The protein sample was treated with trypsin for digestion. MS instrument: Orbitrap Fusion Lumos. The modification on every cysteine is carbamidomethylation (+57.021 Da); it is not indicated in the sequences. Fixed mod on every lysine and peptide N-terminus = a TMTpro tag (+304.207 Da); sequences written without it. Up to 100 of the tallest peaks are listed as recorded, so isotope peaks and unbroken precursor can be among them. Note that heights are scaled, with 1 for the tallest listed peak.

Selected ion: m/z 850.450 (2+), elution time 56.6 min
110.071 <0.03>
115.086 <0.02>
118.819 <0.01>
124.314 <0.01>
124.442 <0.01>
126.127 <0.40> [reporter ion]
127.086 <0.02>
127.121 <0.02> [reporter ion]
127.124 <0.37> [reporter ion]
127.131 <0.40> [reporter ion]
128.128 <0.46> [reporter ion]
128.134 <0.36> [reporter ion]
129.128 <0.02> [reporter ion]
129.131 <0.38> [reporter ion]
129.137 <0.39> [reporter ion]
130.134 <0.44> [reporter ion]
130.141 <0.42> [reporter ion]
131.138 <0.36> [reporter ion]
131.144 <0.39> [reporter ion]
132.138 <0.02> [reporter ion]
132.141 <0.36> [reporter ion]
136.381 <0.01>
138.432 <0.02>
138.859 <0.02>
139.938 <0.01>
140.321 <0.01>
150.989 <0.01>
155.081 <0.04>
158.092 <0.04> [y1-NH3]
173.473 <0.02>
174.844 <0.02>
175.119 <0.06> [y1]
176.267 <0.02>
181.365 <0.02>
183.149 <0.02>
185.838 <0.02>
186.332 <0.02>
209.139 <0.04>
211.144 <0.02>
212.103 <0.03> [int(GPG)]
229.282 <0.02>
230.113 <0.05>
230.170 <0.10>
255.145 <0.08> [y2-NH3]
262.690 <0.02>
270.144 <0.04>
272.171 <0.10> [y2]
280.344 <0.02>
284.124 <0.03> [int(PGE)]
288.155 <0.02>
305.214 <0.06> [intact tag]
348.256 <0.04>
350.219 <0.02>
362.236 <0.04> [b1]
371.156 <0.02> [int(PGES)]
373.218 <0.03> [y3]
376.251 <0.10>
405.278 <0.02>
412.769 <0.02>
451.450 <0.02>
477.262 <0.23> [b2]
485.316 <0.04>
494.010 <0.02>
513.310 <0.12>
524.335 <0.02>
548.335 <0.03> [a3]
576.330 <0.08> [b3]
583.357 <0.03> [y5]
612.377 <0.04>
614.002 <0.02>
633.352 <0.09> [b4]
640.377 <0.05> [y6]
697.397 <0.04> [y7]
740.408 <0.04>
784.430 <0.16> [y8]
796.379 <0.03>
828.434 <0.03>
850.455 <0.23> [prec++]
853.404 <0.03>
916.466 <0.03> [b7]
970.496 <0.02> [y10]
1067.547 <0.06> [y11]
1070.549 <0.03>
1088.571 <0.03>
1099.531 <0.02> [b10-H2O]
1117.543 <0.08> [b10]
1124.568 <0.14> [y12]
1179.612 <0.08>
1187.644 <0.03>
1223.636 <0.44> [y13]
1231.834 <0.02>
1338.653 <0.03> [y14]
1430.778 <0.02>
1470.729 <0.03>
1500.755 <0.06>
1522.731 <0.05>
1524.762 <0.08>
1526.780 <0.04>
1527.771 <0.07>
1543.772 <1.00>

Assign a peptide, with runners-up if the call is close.
GDVGPGESGGPLTPR - 0.99